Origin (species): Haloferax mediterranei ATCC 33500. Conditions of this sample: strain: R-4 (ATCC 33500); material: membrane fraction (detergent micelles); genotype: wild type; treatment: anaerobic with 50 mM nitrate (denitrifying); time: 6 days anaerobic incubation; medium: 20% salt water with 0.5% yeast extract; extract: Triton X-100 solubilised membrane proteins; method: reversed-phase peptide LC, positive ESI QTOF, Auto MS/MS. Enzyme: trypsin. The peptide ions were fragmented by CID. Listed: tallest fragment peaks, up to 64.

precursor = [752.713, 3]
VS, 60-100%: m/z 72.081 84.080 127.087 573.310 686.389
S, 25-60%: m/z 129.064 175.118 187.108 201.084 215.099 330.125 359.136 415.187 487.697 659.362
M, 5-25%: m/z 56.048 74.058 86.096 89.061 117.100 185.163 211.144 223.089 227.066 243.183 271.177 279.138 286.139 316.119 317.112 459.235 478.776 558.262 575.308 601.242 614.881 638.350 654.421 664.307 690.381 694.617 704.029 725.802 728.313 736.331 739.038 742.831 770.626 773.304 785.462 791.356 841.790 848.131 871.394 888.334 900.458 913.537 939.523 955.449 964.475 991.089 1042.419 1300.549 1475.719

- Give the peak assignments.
  175.118	y1 +R
573.310	y6
686.389	y7 +I
785.462	y8 +V
478.776	y9²⁺ +K[Carbamyl]
215.099	b2 +DV
286.139	b3 +A
415.187	b4 +E
773.304	b7 +DGW
888.334	b8 +D
1300.549	b12
736.331	b13²⁺ +K[Carbamyl]
939.523	y9-NH3
187.108	a2
330.125	internal DVD
72.081	imm(V)
86.096	imm(L/I)

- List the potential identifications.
  DVAEDGWDVDVVK[Carbamyl]VIGGGQVR
Match probability: 90%

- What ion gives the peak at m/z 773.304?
  m/z 773.304 is b7: the first 7 residues (DVAEDGW), charge 1+.

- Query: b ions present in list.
  b2, b3, b4, b7, b8, b12 and b13.

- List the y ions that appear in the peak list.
  y1, y6, y7, y8 and y9.

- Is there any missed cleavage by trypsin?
  No.